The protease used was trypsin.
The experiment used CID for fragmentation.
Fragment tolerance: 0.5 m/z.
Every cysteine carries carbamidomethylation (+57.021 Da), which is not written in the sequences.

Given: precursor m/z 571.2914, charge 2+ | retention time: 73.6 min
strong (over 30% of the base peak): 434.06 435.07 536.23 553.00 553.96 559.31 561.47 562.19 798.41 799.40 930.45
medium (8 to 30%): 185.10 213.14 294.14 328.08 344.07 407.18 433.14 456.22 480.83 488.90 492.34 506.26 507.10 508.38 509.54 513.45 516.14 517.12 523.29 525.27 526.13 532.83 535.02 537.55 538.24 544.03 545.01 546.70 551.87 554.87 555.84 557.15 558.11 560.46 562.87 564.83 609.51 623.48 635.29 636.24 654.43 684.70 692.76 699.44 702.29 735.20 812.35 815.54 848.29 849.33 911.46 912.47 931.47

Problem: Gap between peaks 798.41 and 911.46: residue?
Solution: That is a gap of 113.05, so it matches leucine or isoleucine (L/I) (residue mass 113.08).

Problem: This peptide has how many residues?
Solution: 9 residues.

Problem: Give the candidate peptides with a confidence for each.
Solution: DDIYEVIFK
Certainty: very high

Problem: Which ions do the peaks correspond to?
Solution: 294.14 is y2+, 407.18 is y3+, 506.26 is y4+, 635.29 is y5+, 798.41 is y6+, 911.46 is y7+, 456.22 is y7++, 344.07 is b3+, 507.10 is b4+, 735.20 is b6+, 848.29 is b7+, 562.19 is prec-H2O++, 799.40 is y6+ isotope, 849.33 is b7+ isotope, 912.47 is y7+ isotope

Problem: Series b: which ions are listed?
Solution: b3, b4, b6 and b7.

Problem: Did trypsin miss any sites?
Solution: None.